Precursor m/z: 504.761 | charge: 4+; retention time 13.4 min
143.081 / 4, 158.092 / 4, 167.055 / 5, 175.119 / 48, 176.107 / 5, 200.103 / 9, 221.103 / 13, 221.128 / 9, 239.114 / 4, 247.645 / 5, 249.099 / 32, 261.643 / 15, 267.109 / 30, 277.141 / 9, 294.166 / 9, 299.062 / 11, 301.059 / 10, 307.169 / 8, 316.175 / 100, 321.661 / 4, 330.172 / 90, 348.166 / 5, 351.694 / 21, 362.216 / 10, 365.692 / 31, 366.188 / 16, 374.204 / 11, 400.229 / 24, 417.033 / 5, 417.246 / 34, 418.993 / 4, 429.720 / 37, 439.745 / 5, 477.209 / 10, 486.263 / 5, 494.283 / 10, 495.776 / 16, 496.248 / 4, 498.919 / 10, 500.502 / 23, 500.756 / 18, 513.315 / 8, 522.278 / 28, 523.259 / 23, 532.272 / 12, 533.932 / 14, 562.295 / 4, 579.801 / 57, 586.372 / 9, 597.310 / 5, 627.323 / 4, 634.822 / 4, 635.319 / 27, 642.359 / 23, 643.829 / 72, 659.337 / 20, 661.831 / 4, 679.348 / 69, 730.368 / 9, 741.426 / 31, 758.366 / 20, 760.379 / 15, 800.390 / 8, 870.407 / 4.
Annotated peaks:
y1	175.119
y3	417.246
y4	532.272
y6	758.366
y8++	523.259
y9++	579.801
y10++	643.829
y11++	679.348
y12+++	498.919
b2	294.166
b4	522.278
b4++	261.643
b5	659.337
b5++	330.172
b6	730.368
b6++	365.692
b7++	429.720
b8++	486.263
b13++	800.390
b13+++	533.932
y1-NH3	158.092
y10-H2O++	634.822
y10-NH3++	635.319
b2-NH3	277.141
b5-NH3++	321.661
a4	494.283
prec-NH3++++	500.502
int. AQ	200.103
int. EH-CO	239.114
int. EH-H2O	249.099
int. EH	267.109
prec-NH3++++ 13C	500.756
Putative peptide: HRVEHAQIMRPEDIER (confident)
PTMs: none
Monoisotopic mass: 2015.0119 Da
Explained intensity: 66%
Source protein: Lipoprotein (MXAN_0659, Q1DEJ6)
Protein positions: 428-443

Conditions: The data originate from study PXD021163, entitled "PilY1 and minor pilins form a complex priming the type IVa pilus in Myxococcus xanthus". The sample analysed here came from Myxococcus xanthus DK 1622. Recorded for this sample: strain: DK1622 derivative. Digestion: trypsin. MS/MS acquired on Q Exactive.